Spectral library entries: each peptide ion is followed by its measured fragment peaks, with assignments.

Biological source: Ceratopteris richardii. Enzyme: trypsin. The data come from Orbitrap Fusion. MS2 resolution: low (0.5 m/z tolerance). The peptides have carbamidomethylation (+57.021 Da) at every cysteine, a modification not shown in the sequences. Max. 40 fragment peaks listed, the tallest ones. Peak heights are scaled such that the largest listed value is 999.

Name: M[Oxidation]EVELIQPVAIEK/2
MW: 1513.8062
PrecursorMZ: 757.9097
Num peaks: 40
281.12 174
607.24 190
649.78 173
656.20 404
683.17 285
687.40 308
690.25 264
694.41 181
714.24 202
722.42 168
723.35 204
731.41 601 b6
732.51 231 b6 iso1
733.32 214
735.01 174
738.15 300
739.43 278
740.36 870
741.37 313
742.60 187
745.22 167
746.67 235
748.52 400
749.29 999 precursor-H2O++
767.43 565
770.95 185
784.53 314 y7
785.62 265
825.58 204
837.87 256
860.35 167
879.63 287 y8-H2O
897.62 369 y8
898.58 457
1010.49 179
1011.73 264
1126.71 219 b10
1139.79 330 y10
1140.64 330
1239.69 297 b11
Estimated confidence: 99%